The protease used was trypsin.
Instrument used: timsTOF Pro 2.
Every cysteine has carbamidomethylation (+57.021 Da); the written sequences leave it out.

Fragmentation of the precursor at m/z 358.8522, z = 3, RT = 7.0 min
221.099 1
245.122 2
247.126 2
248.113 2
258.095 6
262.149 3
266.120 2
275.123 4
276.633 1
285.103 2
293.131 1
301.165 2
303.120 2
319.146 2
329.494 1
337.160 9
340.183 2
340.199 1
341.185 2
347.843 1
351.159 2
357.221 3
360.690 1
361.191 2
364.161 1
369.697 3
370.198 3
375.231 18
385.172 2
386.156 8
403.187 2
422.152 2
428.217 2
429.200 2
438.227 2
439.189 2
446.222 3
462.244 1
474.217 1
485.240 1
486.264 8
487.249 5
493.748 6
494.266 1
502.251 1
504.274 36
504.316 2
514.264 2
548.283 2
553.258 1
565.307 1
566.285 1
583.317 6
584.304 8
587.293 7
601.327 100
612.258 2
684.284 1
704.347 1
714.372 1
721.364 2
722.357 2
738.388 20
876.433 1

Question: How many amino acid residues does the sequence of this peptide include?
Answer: Residues: 9.

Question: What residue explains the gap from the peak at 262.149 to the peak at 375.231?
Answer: A gap of 113.082 fits leucine or isoleucine (L/I), residue mass 113.084.

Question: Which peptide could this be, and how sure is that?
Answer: AQHHPELSR
P(correct): 0.99

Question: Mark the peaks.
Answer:
y2 262.15
y3 375.23
y4 504.27
y5 601.33
y5++ 301.17
y6 738.39
y6++ 369.70
y7++ 438.23
y8++ 502.25
b3 337.16
b4 474.22
y2-NH3 245.12
y3-H2O 357.22
y4-H2O 486.26
y4-NH3 487.25
y5-H2O 583.32
y5-NH3 584.30
y6-NH3 721.36
y6-H2O++ 360.69
y8-NH3++ 493.75
b3-H2O 319.15
b5-H2O 553.26
a4 446.22
internal HH 275.12
internal PEL 340.18
internal HPE 364.16

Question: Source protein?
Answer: Capsid maturation protease (12, Q9B0A9), residues 69 to 77.

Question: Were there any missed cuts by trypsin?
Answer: No site was missed.

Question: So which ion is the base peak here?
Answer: Peak m/z 601.327 -> y5: the last 5 residues (PELSR), charge 1+.

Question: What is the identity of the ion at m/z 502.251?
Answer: The annotation at m/z 502.251 is y8++, which stands for the last 8 residues (QHHPELSR), charge 2+.